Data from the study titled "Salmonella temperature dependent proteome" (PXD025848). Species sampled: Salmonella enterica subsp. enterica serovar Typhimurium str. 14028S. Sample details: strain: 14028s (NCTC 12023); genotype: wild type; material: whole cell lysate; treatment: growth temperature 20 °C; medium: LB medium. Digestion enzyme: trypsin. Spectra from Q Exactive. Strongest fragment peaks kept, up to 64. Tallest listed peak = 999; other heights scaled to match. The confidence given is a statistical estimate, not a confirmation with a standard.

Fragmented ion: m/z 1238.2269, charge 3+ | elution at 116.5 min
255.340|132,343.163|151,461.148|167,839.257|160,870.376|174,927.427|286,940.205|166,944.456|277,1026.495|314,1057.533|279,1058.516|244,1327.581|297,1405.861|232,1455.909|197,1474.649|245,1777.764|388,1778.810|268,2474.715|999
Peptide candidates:
#1 AAAEGEMKGVLGYTEDDVVSTDFN[Deamidated]GEVC[Carbamidomethyl]TSVFDAK	about even, 55%
#2 something unlisted	about even, 45%
Measured neutral mass: 3711.659 Da
Marked peaks:
ion	m/z
b4	343.163
y8	927.427
b10	944.456
y9	1026.495
b11	1057.533
y12	1327.581
y13	1474.649
y16	1777.764